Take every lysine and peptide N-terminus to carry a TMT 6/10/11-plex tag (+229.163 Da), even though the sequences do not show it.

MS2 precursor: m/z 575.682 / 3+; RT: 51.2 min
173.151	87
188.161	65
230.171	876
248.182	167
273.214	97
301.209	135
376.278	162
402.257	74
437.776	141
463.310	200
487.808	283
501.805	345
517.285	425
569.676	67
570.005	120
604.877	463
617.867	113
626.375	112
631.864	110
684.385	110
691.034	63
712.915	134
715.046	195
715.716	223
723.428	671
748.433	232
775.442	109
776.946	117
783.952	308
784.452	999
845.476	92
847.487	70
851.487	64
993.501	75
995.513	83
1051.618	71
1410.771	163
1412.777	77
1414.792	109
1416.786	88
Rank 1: ATDKQPYSK
Conf.: 0.99
Runners-up: none close
Modifications: only the fixed ones
Monoisotopic mass: 1724.0077 Da
Share of listed intensity explained: 52%
Protein: Ceramide glucosyltransferase (UGCG, Q16739)
Protein's organism: Homo sapiens
Measured neutral mass: 1724.024 Da
Order not shown by the fragments: none
Peak annotations:
m/z 376.28: y1
m/z 463.31: y2
m/z 626.38: y3
m/z 723.43: y4
m/z 851.49: y5
m/z 604.88: y6++
m/z 712.92: y8++
m/z 301.21: b1
m/z 402.26: b2
m/z 517.29: b3
m/z 437.78: b4++
m/z 501.81: b5++
m/z 631.86: b7++
m/z 273.21: a1
m/z 569.68: parent-H2O+++
m/z 570.01: parent-NH3+++
m/z 230.17: tag ion

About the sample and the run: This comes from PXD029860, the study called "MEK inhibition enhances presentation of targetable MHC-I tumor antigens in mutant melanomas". Organism(s): Homo sapiens. Experimental condition: strain: SK-MEL-28; material: melanoma cells. Enzyme used for proteolysis: trypsin. Data were collected with HCD fragmentation on Orbitrap Exploris 480.